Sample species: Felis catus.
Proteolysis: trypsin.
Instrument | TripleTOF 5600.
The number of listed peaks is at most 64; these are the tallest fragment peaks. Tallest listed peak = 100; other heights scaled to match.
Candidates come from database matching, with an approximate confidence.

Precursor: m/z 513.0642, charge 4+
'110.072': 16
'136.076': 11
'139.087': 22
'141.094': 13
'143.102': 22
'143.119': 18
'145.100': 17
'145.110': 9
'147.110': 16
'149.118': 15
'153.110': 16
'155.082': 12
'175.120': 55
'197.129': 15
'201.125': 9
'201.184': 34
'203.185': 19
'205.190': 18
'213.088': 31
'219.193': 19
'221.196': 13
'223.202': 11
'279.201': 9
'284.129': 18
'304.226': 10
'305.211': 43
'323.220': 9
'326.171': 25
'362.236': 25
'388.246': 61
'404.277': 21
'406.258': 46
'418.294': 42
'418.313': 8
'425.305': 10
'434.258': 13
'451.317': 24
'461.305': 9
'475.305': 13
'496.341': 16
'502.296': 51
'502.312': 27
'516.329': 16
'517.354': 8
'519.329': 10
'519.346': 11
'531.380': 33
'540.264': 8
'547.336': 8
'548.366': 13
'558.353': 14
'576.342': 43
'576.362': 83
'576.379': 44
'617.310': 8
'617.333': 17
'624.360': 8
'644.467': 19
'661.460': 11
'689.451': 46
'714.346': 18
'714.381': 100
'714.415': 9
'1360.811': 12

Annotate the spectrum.
| m/z | ion |
|---|---|
| 175.120 | y(1) |
| 502.296 | y(4) |
| 617.333 | y(5) |
| 714.381 | y(6) |
| 624.360 | y(8)^2+ |
| 1360.811 | y(9) |
| 406.258 | b(1) |
| 519.346 | b(2) |
| 576.362 | b(3) |
| 689.451 | b(4) |
| 558.353 | b(3)-18 |
| 548.366 | a(3) |
| 661.460 | a(4) |
| 326.171 | PDL internal |
| 540.264 | PDLVD internal |
| 305.211 | tag ion |

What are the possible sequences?
1. (itraq8)-TIGILTK(itraq8)PDLVDR (0.99)

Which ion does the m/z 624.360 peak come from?
Identity of m/z 624.360: y(8)^2+ - the last 8 residues (TKPDLVDR), charge 2+.

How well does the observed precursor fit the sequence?
By calculation the m/z is 513.0687, which means an error of -8.7 ppm.

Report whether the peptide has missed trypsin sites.
No.

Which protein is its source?
Interferon-induced GTP-binding protein Mx1 (MX1, A0ABI7XYM1), residues 240 to 252.